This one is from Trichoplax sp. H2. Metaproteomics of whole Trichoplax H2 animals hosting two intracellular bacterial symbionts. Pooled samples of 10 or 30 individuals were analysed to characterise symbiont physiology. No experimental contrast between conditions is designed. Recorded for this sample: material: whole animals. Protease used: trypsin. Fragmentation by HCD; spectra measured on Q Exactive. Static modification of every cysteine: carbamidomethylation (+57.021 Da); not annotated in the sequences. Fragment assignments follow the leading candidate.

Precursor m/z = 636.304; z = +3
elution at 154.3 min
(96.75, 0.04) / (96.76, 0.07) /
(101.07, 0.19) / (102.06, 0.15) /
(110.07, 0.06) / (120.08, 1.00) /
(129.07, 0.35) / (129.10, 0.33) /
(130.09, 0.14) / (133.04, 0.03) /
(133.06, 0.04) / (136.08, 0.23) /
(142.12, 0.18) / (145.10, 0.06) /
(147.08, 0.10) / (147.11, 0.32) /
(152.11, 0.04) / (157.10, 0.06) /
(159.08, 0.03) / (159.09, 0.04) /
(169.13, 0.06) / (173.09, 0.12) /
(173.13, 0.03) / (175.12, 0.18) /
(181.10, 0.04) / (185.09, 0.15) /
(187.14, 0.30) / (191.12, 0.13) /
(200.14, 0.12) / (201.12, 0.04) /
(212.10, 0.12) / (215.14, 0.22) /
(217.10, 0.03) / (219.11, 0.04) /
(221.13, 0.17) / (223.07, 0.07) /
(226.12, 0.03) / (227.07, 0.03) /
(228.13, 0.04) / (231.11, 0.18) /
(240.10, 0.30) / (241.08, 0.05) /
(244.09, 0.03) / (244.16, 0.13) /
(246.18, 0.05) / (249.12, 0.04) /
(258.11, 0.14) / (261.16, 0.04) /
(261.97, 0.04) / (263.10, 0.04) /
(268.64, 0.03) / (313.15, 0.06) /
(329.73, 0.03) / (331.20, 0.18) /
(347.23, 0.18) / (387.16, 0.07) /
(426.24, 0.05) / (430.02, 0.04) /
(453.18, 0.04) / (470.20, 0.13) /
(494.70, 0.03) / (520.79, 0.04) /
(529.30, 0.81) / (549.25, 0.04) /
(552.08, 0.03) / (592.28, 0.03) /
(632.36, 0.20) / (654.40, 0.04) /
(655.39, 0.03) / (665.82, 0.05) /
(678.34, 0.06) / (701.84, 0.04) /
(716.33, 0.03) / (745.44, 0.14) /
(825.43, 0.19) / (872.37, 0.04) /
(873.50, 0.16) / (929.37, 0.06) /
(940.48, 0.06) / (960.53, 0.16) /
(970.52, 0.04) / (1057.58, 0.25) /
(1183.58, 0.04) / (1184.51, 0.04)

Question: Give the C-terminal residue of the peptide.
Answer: It is lysine (K).

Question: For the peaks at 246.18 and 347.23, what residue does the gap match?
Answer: Subtraction gives 101.05, which matches the residue mass of threonine (T) (101.05).

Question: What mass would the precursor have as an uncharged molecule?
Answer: The m/z less the proton mass (1.00728), all multiplied by 3, is 1905.890 Da.

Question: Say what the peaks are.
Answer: 147.11 = y(1) +K | 246.18 = y(2) +V | 347.23 = y(3) +T | 654.40 = y(6) +GHI | 940.48 = y(9) +DGN | 1183.58 = y(11) +DQ | 592.28 = y(11)^2 | 665.82 = y(12)^2 +F | 258.11 = b(2) +EQ | 129.10 = y(1)-H2O | 130.09 = y(1)-NH3 | 240.10 = b(2)-H2O | 241.08 = b(2)-NH3 | 387.16 = b(3)-H2O | 872.37 = b(16)-NH3^2 | 102.06 = a(1) | 101.07 = imm(Q) | 110.07 = imm(H) | 120.08 = imm(F)

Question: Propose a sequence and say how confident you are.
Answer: EQFTAFDQDGNGHITVK [0.99]
Further peaks fit a co-eluting peptide: LTPSQLSTISPK, 2+, precursor 636.36. Ions: 215.14 = b(2) | 244.16 = y(2) | 331.20 = y(3) | 632.36 = y(6) | 745.44 = y(7) | 873.50 = y(8) | 960.53 = y(9) | 1057.58 = y(10)